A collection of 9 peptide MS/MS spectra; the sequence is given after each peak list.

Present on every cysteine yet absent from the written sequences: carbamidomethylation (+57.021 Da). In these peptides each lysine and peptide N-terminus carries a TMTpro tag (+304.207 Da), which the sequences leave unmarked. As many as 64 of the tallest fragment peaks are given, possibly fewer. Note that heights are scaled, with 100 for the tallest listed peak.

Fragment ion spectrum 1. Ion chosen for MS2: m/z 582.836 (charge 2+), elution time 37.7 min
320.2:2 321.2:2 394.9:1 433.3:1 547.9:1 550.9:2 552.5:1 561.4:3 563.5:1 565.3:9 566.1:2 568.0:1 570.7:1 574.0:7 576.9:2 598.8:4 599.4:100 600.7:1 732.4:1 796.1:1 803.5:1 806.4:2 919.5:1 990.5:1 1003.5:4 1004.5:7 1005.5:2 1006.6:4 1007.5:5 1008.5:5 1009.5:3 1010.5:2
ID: GAAGSSALAR 0.90
Calculated mass: 1163.6583 Da
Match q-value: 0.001
Organism: Homo sapiens
Observed mass: 1163.657 Da
Marked peaks: parent-H2O^2+ = 574.0, b4 = 561.4

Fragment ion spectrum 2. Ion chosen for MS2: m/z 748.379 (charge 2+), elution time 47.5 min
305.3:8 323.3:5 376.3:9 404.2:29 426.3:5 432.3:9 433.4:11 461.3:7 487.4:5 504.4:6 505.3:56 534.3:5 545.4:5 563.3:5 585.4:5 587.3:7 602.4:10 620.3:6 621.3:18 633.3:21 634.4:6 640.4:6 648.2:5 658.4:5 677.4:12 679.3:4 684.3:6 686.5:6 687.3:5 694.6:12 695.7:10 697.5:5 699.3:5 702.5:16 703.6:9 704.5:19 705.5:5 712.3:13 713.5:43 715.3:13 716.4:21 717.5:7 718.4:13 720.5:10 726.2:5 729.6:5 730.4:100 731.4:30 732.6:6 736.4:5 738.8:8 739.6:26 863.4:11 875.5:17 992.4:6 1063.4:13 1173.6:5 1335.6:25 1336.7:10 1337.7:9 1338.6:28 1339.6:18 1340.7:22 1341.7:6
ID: QAELESAQCR 0.90
Calculated mass: 1494.7421 Da
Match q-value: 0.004
Organism: Homo sapiens
Observed mass: 1494.743 Da
Marked peaks: parent-H2O^2+ = 739.6, b3 = 633.3, y5 = 621.3, b5 = 875.5, a4 = 718.4, y9 = 1063.4, y7 = 863.4, b1 = 433.4, y7^2+ = 432.3, b2 = 504.4, b3 M+1 = 634.4, y8 = 992.4, y4 = 534.3

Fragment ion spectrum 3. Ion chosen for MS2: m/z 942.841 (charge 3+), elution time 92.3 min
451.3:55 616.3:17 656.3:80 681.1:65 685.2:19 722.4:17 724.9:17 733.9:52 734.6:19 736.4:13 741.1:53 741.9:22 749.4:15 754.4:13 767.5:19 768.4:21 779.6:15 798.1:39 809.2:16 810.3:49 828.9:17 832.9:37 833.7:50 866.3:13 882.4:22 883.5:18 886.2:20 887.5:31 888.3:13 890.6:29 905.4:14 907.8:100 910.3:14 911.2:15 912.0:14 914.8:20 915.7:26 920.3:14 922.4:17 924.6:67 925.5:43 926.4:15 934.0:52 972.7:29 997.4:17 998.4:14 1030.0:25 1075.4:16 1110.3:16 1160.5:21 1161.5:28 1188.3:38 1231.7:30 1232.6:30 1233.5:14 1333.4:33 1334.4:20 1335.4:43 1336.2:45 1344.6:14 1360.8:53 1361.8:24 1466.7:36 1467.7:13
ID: KVTFFEPGSGDENGTSNK 0.90
Calculated mass: 2825.5017 Da
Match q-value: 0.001
Organism: Homo sapiens
Observed mass: 2825.501 Da
Marked peaks: y6 = 924.6, b6^2+ = 681.1, y1 = 451.3, b6 = 1360.8, y12^2+ = 733.9, y5 = 810.3, y6 M+1 = 925.5, y13^2+ = 798.1, y12 = 1466.7, b11^2+ = 887.5, b5 = 1231.7, b6 M+1 = 1361.8, y4-NH3 = 736.4, y12 M+1 = 1467.7

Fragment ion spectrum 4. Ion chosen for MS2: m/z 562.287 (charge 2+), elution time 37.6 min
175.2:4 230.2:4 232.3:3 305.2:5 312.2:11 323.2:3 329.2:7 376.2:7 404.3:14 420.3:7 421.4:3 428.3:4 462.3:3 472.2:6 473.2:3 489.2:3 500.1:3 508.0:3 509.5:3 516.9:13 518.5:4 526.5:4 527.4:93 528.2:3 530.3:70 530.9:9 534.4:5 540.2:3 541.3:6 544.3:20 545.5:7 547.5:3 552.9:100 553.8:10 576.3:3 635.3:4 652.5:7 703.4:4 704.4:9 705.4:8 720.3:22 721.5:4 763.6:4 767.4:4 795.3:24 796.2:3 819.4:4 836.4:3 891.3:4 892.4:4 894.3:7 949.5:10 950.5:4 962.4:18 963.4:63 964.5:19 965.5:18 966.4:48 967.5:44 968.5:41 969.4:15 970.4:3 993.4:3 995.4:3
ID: VCACPGR 0.95
Calculated mass: 1122.5599 Da
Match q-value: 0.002
Organism: Homo sapiens
Observed mass: 1122.559 Da
Marked peaks: parent-H2O^2+ = 552.9, b4 = 795.3, y6 = 720.3, b1 = 404.3, y3-NH3 = 312.2, b6 = 949.5, y3 = 329.2, a1 = 376.2, y4-NH3 = 472.2, y1 = 175.2, a4 = 767.4, b6 M+1 = 950.5, b5 = 892.4, b3 = 635.3, y2 = 232.3, y4 = 489.2, b4 M+1 = 796.2

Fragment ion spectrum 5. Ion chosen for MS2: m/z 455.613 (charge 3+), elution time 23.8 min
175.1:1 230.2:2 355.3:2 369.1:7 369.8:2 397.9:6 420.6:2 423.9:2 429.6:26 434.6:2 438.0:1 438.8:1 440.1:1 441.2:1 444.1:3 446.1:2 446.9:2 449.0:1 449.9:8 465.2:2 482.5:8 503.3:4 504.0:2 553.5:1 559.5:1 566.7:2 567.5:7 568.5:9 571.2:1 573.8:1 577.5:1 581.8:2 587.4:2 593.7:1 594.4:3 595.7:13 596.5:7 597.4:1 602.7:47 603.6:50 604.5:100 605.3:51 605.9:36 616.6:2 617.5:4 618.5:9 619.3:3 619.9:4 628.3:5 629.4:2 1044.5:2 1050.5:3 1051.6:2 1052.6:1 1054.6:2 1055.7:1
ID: KGPNQGR 0.90
Calculated mass: 1363.8181 Da
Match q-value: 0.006
Organism: Homo sapiens
Observed mass: 1363.817 Da
Marked peaks: b6^2+ = 595.7, parent-H2O^3+ = 449.9, b5^2+ = 567.5, b2^2+ = 397.9, y6 = 628.3, b4^2+ = 503.3, y6 M+1 = 629.4

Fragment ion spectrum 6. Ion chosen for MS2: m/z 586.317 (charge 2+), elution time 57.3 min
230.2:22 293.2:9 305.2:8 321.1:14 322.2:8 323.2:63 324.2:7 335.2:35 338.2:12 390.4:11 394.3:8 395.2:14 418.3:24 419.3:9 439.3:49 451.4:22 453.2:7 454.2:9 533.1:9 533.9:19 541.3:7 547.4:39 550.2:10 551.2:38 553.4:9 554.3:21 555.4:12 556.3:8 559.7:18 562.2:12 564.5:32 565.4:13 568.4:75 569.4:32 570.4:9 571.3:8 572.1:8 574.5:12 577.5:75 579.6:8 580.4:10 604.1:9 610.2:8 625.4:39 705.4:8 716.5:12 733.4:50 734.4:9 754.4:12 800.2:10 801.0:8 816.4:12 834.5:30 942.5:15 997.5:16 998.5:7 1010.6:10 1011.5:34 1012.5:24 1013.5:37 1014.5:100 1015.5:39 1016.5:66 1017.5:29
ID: LEGETYR 0.99
Calculated mass: 1170.6205 Da
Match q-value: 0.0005
Organism: Homo sapiens
Observed mass: 1170.619 Da
Marked peaks: y4 = 568.4, parent-H2O^2+ = 577.5, b4 = 733.4, y3 = 439.3, b2 = 547.4, y5 = 625.4, y4 M+1 = 569.4, b5 = 834.5, b1 = 418.3, b6 = 997.5, y2-NH3 = 321.1, y6 = 754.4, y2 = 338.2, b5-H2O = 816.4, a1 = 390.4, b4 M+1 = 734.4, b1 M+1 = 419.3, a4 = 705.4, b6 M+1 = 998.5

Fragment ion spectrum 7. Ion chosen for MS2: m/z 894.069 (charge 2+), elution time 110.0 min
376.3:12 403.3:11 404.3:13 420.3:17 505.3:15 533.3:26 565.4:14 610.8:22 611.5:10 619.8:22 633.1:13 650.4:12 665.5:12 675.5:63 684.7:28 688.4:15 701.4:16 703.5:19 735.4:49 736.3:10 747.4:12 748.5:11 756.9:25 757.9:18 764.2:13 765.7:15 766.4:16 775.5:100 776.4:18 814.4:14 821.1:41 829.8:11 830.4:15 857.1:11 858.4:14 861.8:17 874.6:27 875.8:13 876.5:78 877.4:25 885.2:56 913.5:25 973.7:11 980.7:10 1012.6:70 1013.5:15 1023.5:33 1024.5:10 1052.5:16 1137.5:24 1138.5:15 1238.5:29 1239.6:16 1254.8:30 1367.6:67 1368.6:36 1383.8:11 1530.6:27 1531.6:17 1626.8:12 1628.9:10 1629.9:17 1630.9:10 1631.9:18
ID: VEPALVVPINK 0.99
Calculated mass: 1786.1214 Da
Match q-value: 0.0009
Organism: Homo sapiens
Observed mass: 1786.123 Da
Marked peaks: y4 = 775.5, b7 = 1012.6, parent-H2O^2+ = 885.2, y9 = 1254.8, y5 = 874.6, b2 = 533.3, b6 = 913.5, y4 M+1 = 776.4, b4 = 701.4, b7 M+1 = 1013.5, a2 = 505.3, y2 = 565.4, b5 = 814.4, b1 = 404.3, a1 = 376.3, y6 = 973.7, y10 = 1383.8

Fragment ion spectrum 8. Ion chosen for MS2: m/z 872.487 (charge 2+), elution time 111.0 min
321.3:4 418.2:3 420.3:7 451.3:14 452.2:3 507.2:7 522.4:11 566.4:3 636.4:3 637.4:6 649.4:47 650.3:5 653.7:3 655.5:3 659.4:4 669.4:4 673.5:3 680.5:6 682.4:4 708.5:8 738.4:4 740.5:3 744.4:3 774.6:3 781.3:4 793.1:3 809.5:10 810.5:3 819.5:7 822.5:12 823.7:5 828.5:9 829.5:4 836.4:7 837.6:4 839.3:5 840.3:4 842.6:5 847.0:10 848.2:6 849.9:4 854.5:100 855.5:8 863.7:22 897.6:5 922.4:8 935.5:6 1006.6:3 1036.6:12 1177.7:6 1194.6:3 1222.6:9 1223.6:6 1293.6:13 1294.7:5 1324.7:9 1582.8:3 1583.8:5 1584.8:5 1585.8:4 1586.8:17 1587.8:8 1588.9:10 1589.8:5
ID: DFGNALNWAK 0.99
Calculated mass: 1742.9601 Da
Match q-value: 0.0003
Organism: Homo sapiens
Observed mass: 1742.959 Da
Marked peaks: parent-H2O^2+ = 863.7, y1 = 451.3, b9 = 1293.6, y4 = 822.5, b7 = 1036.6, y2 = 522.4, b5 = 809.5, b8 = 1222.6, y9 = 1324.7, y3 = 708.5, b6 = 922.4, b1 = 420.3, y8 = 1177.7, y5 = 935.5, b8 M+1 = 1223.6, b9 M+1 = 1294.7, y4 M+1 = 823.7, b4 = 738.4, y6 = 1006.6, b5 M+1 = 810.5, y1 M+1 = 452.2

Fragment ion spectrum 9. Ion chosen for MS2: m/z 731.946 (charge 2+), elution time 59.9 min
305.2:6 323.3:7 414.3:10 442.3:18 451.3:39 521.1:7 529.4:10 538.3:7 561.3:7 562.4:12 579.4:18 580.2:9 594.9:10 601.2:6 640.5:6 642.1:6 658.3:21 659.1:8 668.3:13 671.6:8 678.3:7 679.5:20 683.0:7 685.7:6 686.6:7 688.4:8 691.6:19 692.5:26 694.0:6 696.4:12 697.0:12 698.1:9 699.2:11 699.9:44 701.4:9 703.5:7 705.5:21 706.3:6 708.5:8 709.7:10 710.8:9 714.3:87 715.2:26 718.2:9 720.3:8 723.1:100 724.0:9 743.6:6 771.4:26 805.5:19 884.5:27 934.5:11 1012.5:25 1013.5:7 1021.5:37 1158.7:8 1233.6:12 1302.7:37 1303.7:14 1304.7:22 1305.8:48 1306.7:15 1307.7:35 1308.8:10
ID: HSELLQK 0.99
Calculated mass: 1461.8801 Da
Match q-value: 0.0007
Organism: Homo sapiens
Observed mass: 1461.877 Da
Marked peaks: parent-H2O^2+ = 723.1, y1 = 451.3, y6 = 1021.5, b5 = 884.5, y3 = 692.5, b4 = 771.4, b6 = 1012.5, b3 = 658.3, y4 = 805.5, b1 = 442.3, y2 = 579.4, y2-NH3 = 562.4, y5 = 934.5, b2 = 529.4, a1 = 414.3, y2 M+1 = 580.2, b6 M+1 = 1013.5, y2-H2O = 561.3, b3-H2O = 640.5

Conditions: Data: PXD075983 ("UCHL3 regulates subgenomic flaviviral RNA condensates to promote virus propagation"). The sample was prepared from Homo sapiens. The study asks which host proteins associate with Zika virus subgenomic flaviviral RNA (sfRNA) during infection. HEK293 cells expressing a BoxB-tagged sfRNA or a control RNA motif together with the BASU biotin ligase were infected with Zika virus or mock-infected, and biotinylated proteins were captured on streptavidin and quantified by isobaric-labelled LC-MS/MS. Conditions of this sample: strain: HEK293; material: streptavidin pulldown of cell lysate; extract: biotinylated proteins (BASU proximity labelling, streptavidin enrichment); mixed conditions: ZIKV sfRNA-BoxB or control RNA motif, Zika virus or mock infection. The peptides come from proteins digested with trypsin. Acquisition details: instrument Q Exactive HF, fragmentation CID. Fragment tolerance: 0.5 m/z.